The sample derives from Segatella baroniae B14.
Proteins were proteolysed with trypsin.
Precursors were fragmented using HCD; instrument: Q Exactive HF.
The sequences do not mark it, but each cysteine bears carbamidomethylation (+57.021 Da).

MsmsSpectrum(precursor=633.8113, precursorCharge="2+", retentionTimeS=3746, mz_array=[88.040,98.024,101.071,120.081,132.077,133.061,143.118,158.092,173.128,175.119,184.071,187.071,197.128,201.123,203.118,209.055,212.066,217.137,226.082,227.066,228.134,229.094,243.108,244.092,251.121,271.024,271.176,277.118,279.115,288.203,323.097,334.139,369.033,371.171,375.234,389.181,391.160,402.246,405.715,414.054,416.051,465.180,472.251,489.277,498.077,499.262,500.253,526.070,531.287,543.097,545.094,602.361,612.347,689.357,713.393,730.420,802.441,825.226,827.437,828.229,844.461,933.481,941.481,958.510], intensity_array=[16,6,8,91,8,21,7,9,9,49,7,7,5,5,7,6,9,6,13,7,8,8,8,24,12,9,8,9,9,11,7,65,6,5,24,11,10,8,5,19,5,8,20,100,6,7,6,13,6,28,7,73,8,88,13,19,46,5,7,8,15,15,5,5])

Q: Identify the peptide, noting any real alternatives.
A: ADFMIGTELNR [98%]

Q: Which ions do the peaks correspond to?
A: 88.040 is imm D | 120.081 is imm F | 158.092 is y1-NH3 | 175.119 is y1 | 187.071 is b2 | 334.139 is b3 | 402.246 is y3 | 465.180 is b4 | 531.287 is y4 | 689.357 is y6 | 802.441 is y7 | 933.481 is y8

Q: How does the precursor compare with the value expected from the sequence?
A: A theoretical m/z of 633.8110 puts the error at +0.5 ppm.